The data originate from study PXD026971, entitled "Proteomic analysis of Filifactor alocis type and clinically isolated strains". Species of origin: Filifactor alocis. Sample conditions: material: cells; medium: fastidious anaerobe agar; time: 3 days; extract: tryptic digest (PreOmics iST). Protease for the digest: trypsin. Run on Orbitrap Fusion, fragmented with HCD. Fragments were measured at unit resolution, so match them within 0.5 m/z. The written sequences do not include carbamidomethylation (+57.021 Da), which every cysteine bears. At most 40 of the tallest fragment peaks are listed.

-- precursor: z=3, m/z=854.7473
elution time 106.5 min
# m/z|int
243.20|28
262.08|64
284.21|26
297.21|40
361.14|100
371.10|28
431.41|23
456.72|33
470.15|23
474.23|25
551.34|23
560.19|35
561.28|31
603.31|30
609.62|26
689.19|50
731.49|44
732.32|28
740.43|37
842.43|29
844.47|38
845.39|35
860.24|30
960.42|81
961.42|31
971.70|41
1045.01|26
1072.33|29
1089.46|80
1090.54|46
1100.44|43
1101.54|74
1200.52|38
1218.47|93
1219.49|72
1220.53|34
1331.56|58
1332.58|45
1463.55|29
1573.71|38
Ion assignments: b2 (262.08) | y2 (284.21) | b3 (361.14) | b4 (474.23) | y4 (560.19) | b5 (603.31) | y10^2 (609.62) | y5 (689.19) | b7 (844.47) | y14^2 (860.24) | y8 (960.42) | y8 isotope (961.42) | y17^2 (1045.01) | y9 (1089.46) | y9 isotope (1090.54) | b9 (1100.44) | y18^2 (1101.54) | y10 (1218.47) | y10 isotope (1219.49) | y11 (1331.56) | y11 isotope (1332.58)
Best candidate: M[Oxidation]NVLEQIQQMIEEGTLEEFHK
Est. probability: 0.99
Runners-up: none found
Chemical formula: C110H176N28O38S2
Calculated mass: 2561.2142 Da
Matched intensity: 64%
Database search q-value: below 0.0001
Protein's organism: Filifactor alocis
Order not fixed by the main ion series: M1-N2, Q6-I7, G14-L16, E18-F19, H20-K21